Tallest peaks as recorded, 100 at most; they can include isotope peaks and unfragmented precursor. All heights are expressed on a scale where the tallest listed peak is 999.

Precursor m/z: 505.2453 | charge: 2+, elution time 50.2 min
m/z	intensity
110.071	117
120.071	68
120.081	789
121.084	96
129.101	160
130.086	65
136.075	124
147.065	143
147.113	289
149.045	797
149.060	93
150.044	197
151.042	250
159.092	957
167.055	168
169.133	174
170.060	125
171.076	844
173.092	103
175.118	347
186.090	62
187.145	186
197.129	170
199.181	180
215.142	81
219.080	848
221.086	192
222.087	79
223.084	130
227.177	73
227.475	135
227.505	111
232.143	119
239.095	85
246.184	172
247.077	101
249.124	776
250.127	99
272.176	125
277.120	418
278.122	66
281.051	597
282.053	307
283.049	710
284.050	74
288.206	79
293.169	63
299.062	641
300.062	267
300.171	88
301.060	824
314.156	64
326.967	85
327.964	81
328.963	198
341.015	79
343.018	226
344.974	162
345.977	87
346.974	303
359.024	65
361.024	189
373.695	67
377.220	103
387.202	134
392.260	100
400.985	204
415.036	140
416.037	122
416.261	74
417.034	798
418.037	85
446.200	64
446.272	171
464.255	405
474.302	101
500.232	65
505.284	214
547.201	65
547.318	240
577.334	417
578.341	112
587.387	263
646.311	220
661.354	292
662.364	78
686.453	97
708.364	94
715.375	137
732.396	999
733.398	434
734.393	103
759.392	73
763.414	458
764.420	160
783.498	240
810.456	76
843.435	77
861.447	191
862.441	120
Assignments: y1-H2O at 129.101; y1-NH3 at 130.086; y1 at 147.113; Imm-W at 159.092; a2 at 219.080; y2 at 246.184; b2 at 247.077; y6-NH3++ at 373.695; y3 at 377.220; y4 at 464.255; y5 at 577.334; y5 M+1 at 578.341; y6 at 763.414; y6 M+1 at 764.420
Best hit: DMWLSMVK
P(correct): 99%
Calculated mass: 1008.4773 Da
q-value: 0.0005
Protein: Monoacylglycerol lipase ABHD6 (ABHD6, Q1LZ86)
Position in protein: 85-92
Organism: Bos taurus
Neutral mass: 1008.476 Da
Residues whose order the peaks leave open: D1-M2

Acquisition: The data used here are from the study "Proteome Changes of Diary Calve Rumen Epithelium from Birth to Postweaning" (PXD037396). The analysed material came from Bos taurus. Conditions of this sample: strain: Holstein; material: rumen epithelium. Enzyme used for proteolysis: trypsin. Instrument used: Q Exactive HF. Fragmentation used: HCD.